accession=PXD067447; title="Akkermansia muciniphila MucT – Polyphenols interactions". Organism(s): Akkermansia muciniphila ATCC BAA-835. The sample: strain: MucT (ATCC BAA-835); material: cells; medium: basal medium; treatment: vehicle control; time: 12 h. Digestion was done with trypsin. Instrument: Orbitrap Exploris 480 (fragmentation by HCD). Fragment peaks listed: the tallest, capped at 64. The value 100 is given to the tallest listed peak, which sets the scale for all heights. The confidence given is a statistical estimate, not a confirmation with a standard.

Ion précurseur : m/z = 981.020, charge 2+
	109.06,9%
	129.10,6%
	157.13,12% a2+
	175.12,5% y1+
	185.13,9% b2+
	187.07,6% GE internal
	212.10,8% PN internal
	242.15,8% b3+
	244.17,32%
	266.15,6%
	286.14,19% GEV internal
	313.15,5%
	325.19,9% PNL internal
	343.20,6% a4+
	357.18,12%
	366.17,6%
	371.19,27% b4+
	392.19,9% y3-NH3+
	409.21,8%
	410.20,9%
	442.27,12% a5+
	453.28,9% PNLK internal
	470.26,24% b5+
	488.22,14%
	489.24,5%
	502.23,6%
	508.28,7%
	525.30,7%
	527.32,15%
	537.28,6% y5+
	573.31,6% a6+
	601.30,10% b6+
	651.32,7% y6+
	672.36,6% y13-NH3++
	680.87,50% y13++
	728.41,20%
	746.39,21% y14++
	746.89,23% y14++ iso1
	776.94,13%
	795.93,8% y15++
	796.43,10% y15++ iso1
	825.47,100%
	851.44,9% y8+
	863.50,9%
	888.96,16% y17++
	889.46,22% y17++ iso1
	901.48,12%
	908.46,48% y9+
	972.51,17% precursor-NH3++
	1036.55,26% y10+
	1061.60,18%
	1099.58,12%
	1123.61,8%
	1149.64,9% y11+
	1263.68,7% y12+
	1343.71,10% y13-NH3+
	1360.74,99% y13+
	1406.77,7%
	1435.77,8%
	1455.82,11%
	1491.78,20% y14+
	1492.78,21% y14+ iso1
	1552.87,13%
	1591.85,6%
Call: AIGEVMPNLKGSLNGASFR (confident, 99%)
Molecular formula: C85H141N25O26S
Matched intensity: 62%
Protein's organism: Akkermansia muciniphila
Observed mass: 1960.025 Da
Order taken from the database: A1-I2, S12-L13, G15-F18